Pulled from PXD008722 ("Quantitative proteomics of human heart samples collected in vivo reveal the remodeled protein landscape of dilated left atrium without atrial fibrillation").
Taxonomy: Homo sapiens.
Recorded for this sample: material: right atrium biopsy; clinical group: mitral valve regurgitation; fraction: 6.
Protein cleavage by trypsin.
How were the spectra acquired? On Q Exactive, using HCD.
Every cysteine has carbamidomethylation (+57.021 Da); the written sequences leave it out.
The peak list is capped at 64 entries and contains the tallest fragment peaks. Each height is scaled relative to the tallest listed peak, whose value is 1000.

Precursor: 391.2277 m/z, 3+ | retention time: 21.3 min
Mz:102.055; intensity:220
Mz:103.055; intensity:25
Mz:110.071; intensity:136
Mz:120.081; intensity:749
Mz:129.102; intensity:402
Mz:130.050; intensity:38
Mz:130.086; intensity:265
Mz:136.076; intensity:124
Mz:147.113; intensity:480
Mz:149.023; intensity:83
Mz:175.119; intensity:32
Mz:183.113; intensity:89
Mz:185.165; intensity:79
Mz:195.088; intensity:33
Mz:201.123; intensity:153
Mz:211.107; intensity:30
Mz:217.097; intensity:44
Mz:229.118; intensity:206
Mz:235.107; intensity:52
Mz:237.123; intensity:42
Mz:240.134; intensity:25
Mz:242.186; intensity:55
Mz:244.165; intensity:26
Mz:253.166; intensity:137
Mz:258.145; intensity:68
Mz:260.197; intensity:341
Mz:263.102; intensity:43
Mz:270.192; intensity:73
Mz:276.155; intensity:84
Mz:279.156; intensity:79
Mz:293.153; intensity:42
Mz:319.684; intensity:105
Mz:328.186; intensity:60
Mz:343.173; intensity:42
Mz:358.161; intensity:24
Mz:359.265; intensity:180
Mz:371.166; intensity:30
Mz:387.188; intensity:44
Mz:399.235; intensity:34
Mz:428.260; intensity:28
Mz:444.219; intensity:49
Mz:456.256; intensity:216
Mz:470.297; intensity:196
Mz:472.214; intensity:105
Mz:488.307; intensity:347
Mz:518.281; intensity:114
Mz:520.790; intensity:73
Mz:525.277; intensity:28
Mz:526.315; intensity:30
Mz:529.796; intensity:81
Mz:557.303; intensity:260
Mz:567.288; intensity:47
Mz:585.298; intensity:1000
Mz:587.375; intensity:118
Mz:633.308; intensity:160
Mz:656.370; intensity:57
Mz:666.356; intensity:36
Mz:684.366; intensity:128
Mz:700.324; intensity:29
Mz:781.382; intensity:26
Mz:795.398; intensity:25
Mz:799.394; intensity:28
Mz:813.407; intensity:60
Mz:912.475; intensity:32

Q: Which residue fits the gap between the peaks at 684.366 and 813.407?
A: Delta = 129.041; match: glutamate (E) (residue mass 129.043).

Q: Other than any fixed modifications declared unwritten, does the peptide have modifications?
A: Yes, it bears deamidation on Q5.

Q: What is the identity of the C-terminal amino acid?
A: K, lysine.

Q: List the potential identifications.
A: IREGQ[+0.9840]VEVLK
P(correct): 0.99

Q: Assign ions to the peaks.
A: b5+ at 585.298, y1+ at 147.113, y1-H2O+ at 129.102, y4+ at 488.307, y2+ at 260.197, y1-NH3+ at 130.086, a5+ at 557.303, imm E at 102.055, b4+ at 456.256, internal-Q[+0.9840]V at 229.118, y4-H2O+ at 470.297, y3+ at 359.265, internal-Q[+0.9840]V-CO at 201.123, b2-NH3+ at 253.166, b6+ at 684.366, y5+ at 587.375, internal-REGQ[+0.9840] at 472.214, y9++ at 529.796, b2+ at 270.192, y9-H2O++ at 520.790, b7+ at 813.407, internal-VEV at 328.186, a6+ at 656.370, y2-H2O+ at 242.186, b5-H2O+ at 567.288, b5++ at 293.153, internal-REG at 343.173, b6-H2O+ at 666.356, b3+ at 399.235, b8+ at 912.475, a4+ at 428.260, b7-H2O+ at 795.398, internal-Q[+0.9840]VE at 358.161

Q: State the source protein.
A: Caveolae-associated protein 1 (CAVIN1, Q6NZI2), residues 328 to 337.